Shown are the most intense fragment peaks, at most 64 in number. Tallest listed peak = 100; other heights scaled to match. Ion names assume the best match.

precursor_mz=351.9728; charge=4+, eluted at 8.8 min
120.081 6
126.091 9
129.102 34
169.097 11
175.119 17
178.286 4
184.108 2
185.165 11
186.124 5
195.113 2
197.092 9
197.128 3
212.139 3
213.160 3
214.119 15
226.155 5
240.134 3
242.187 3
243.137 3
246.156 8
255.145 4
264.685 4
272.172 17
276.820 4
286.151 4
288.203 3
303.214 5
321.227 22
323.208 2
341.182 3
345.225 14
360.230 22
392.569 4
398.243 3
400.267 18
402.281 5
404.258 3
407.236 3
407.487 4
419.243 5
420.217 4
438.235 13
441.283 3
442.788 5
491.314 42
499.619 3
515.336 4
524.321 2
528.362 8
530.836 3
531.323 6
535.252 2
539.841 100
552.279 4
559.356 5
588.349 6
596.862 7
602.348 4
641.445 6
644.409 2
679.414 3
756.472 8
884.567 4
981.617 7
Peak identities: 175.12 y1 | 272.17 y2 | 400.27 y3 | 528.36 y4 | 264.69 y4^2 | 641.45 y5 | 321.23 y5^2 | 756.47 y6 | 884.57 y7 | 442.79 y7^2 | 981.62 y8 | 491.31 y8^2 | 539.84 y9^2 | 360.23 y9^3 | 596.86 y10^2 | 398.24 y10^3 | 213.16 b2 | 255.15 y2-17 | 530.84 y9-18^2 | 531.32 y9-17^2 | 588.35 y10-17^2 | 185.17 a2 | 186.12 VN-28 internal | 195.11 PP internal | 214.12 VN internal | 226.16 PK internal | 242.19 LK internal | 323.21 PPK internal | 341.18 PKD internal | 438.24 PPKD internal | 679.41 PPKDLK internal
Candidate peptides:
1) IVNPPKDLKKPR (confidence 0.99)
Theoretical neutral mass: 1403.8613 Da | Precursor mass error: +0.6 ppm | Share of listed intensity explained: 67% | Source protein: Cytokine-like nuclear factor N-PAC (Glyr1, Q922P9) | Taxon: Mus musculus | Neutral mass: 1403.862 Da | Order taken from the database: I1-V2

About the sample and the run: This one is from Mus musculus. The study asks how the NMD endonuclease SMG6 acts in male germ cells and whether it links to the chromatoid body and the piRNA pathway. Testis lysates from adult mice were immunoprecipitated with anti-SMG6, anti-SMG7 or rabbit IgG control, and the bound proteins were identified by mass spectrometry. The sample: material: chromatoid body from testis; genotype: control (Smg6 floxed, Ngn3-Cre negative); extract: DDX4 immunoprecipitation (chromatoid body isolation). The enzyme used for digestion was trypsin. Precursors were fragmented using HCD; instrument: LTQ Orbitrap Elite.